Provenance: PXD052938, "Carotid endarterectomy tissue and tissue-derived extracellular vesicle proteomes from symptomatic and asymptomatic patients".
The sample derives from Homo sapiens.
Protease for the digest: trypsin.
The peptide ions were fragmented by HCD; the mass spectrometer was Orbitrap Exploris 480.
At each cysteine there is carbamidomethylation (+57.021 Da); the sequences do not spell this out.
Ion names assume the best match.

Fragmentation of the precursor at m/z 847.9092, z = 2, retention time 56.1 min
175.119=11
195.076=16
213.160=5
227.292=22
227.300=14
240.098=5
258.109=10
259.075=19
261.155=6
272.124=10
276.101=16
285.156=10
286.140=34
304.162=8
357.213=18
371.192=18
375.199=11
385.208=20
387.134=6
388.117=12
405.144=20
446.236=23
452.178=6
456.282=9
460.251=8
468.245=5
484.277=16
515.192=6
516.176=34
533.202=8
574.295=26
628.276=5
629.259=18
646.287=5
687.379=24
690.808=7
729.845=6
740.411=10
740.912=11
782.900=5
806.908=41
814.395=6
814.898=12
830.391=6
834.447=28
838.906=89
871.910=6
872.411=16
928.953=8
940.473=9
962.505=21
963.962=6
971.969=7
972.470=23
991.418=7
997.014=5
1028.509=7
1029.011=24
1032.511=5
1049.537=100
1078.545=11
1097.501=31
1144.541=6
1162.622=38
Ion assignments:
175.12: y1
240.10: internal EQ-H2O
258.11: internal EQ
259.08: b2-NH3
272.12: internal AAE
276.10: b2
304.16: y2
371.19: internal EQI
375.20: y3
387.13: b3-H2O
388.12: b3-NH3
405.14: b3
446.24: y4
515.19: b4-H2O
516.18: b4-NH3
533.20: b4
574.30: y5
628.28: b5-H2O
629.26: b5-NH3
646.29: b5
687.38: y6
834.45: y7
838.91: p-H2O 2+
962.51: y8
991.42: b8-NH3
1032.51: y9-NH3
1049.54: y9
1162.62: y10
Call: QM(ox)EQISQFLQAAER - secure
PTMs: oxidation on M2; Theoretical neutral mass: 1693.8094 Da; Precursor error: -3.3 ppm; Intensity explained: 56%; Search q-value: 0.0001; Source protein: Transgelin-2 (TAGLN2, P37802); Residues: 89-102; Order taken from the database: Q1-M2
Probably co-isolated: IGDVVLSIDGINAQGM(ox)THLEAQNK/3 at m/z 847.10, with y2 261.16, b3 286.14, b4 385.21, y4 460.25, b5 484.28, y10 1144.54